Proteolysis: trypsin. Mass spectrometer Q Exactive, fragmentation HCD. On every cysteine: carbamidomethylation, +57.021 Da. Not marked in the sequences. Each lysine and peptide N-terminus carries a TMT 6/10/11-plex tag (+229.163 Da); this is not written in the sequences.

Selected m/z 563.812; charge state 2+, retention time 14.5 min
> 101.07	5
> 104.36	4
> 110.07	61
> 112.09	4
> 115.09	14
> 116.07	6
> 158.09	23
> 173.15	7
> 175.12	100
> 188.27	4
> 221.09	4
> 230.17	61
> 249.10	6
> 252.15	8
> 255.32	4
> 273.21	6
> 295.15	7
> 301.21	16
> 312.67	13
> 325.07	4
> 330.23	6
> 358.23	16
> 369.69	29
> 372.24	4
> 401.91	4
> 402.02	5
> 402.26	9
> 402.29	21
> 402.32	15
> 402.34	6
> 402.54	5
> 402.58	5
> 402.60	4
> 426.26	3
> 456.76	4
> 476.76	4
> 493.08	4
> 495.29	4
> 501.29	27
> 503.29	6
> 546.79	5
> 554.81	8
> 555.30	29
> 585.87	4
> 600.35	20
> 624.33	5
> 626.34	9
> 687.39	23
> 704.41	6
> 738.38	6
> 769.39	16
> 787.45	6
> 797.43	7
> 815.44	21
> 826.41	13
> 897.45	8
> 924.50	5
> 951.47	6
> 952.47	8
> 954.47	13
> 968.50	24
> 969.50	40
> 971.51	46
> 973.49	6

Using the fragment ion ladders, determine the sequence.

Precursor m/z 563.812 at 2+ works out to 1125.609 Da neutral mass.

y series, C-terminal residue first, counted from water plus a proton (19.018):
y1 175.12: +156.10 = R
y(n) 626.34: +451.22 = a gap, not read here
y(n) 826.41: +200.07 = a gap that may be A + E (this step gives no order)
Spacing between the final y ion and MH+: 300.21 = A with the terminal +229.16

b-ion ladder, read starting at the N-terminus, from a single proton (1.007):
b1 301.21: +300.20 = A with the terminal +229.16
b2 372.24: +71.03 = A
b3 501.29: +129.05 = E
b4 600.35: +99.06 = V
b5 687.39: +87.04 = S
b6 815.44: +128.05 = Q
Last b -> MH+ - H2O (whole peptide): 293.17 = a gap that may be H + R (this step gives no order)

b 815.44 plus y 175.12 differs from the neutral mass plus two protons by 137.06 = H

This spectrum was matched to AAEVSQHR, which has a computed mass of 1125.609 Da.

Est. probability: 98%
Peak assignments:
  175.12 y1 +R
  626.34 y5
  826.41 y7 +AE
  301.21 b1 +A
  372.24 b2 +A
  501.29 b3 +E
  600.35 b4 +V
  687.39 b5 +S
  815.44 b6 +Q
  476.76 b7(2+) +H
  158.09 y1-17
  295.15 y2-17
  797.43 b6-18
  273.21 a1
  787.45 a6
  554.81 precursor-18(2+)
  555.30 precursor-17(2+)
  101.07 imm(Q)
  110.07 imm(H)
  112.09 imm(R-17)
  230.17 tag ion